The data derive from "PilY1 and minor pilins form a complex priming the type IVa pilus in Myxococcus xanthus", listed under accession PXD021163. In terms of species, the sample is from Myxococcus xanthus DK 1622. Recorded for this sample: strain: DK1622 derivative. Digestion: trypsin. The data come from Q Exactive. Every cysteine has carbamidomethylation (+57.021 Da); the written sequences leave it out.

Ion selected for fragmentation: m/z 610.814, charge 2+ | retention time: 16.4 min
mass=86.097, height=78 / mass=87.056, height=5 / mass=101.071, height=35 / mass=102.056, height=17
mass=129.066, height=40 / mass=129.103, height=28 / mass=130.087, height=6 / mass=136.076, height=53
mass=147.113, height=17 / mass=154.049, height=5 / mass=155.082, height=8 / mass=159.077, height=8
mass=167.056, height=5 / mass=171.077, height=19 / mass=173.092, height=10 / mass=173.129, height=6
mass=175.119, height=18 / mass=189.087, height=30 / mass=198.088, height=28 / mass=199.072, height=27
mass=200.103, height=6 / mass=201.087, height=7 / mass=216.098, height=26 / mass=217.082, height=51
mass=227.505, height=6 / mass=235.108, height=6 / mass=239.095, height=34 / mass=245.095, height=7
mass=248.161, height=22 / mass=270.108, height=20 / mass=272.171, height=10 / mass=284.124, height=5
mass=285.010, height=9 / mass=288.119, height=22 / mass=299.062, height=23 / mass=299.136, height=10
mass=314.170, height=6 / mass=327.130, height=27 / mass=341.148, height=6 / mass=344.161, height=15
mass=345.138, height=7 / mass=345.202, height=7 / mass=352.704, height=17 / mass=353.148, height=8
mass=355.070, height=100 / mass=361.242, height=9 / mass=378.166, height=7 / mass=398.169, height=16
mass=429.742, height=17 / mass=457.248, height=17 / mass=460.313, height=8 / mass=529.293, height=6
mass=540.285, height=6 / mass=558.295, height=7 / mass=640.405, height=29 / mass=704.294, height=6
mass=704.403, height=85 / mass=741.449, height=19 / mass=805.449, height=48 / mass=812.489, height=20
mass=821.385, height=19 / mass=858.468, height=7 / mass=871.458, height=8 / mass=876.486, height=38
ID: GASEATPM(+15.99)VITK
Match confidence: very strong, 99%
Formula: C51H89N13O19S
Matched intensity: 69%
Cleavages seen: 9 of 11
Protein's organism: Myxococcus xanthus
Peak assignments: 147.113: y1; 248.161: y2; 361.242: y3; 460.313: y4; 704.403: y6; 352.704: y6^2+; 805.449: y7; 876.486: y8; 129.066: b2; 216.098: b3; 345.138: b4; 129.103: y1-H2O; 130.087: y1-NH3; 640.405: y6-CH4SO; 741.449: y7-CH4SO; 812.489: y8-CH4SO; 858.468: y8-H2O; 429.742: y8-H2O^2+; 198.088: b3-H2O; 327.130: b4-H2O; 398.169: b5-H2O; 101.071: a2; 155.082: internal AT-H2O; 159.077: internal AS; 173.092: internal AT; 189.087: internal SE-CO; 199.072: internal SE-H2O; 201.087: internal EA; 217.082: internal SE; 245.095: internal PM(+15.99); 270.108: internal ASE-H2O; 288.119: internal ASE; 344.161: internal PM(+15.99)V; 457.248: internal PM(+15.99)VI; 558.295: internal PM(+15.99)VIT; 86.097: imm L/I; 102.056: imm E